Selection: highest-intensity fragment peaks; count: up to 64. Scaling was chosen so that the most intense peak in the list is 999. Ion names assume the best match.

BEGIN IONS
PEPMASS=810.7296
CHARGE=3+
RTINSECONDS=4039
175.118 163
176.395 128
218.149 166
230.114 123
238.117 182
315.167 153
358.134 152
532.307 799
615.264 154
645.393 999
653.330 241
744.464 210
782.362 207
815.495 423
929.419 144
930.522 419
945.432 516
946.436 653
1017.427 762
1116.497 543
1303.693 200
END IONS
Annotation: 218.149 is y2; 532.307 is y6; 645.393 is y7; 744.464 is y8; 815.495 is y9; 930.522 is y10; 230.114 is b2; 946.436 is b8-H2O; 315.167 is NSL internal; 358.134 is NQD internal
Candidate: QTFSWNSLYMNQDAVLGSVAAK (0.90)
Calculated mass: 2429.1685 Da
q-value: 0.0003
Source protein: Multiple RNA-binding domain-containing protein 1 (MRD1, Q06106)
Position in protein: 454-475
Stretches of unproven order: Q1-T2, F3-Q12, G17-A20, A21-K22

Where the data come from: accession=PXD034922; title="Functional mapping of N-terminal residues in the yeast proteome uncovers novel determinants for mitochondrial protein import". Material from Saccharomyces cerevisiae was analysed. Sample details: strain: BY4741; material: cells; genotype: ARD1-protein A tagged; treatment: bait Ard1p (NatA); extract: IgG affinity purification of translating ribosomes (sel-TRAP). The digest was prepared with trypsin. Acquired on Q Exactive with HCD.